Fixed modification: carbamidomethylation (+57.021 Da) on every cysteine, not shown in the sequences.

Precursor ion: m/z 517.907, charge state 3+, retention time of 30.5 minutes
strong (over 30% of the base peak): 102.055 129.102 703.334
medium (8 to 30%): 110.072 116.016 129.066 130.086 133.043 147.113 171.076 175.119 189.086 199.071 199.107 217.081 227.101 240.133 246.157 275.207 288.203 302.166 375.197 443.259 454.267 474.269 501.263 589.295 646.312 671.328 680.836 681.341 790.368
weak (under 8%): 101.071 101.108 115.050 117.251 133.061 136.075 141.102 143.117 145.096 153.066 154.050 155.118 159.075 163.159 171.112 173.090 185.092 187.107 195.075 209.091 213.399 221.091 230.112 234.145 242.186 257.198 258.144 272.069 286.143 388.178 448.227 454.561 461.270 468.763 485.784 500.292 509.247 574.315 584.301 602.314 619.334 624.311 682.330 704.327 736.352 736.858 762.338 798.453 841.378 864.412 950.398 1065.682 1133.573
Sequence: KISGDTCSGGDVEAR
Match probability: 99%
Backbone bonds with an ion: 11 of 14; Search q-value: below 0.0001; Residues the ladder does not order: K1-I2, S3-D5
Peaks accounted for:
y7+: 703.334
imm(E): 102.055
y1+: 175.119
y8+: 790.368
y4+: 474.269
imm(C(cam)): 133.043
y2+: 246.157
y6+: 646.312
y3+: 375.197
b5+: 501.263
ISG-H2O internal: 240.133
y5+: 589.295
b6-H2O+: 584.301
ISG internal: 258.144
b2+: 242.186
y9+: 950.398
b6+: 602.314
a6+: 574.315
b7+: 762.338
y5-H2O++: 286.143
a1+: 101.108

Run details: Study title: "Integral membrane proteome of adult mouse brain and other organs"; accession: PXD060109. Sample: Mus musculus. Conditions of this sample: genotype: wild type; material: spleen; extract: integral membrane fraction (carbonate-extracted); time: adult. The sample was digested using trypsin.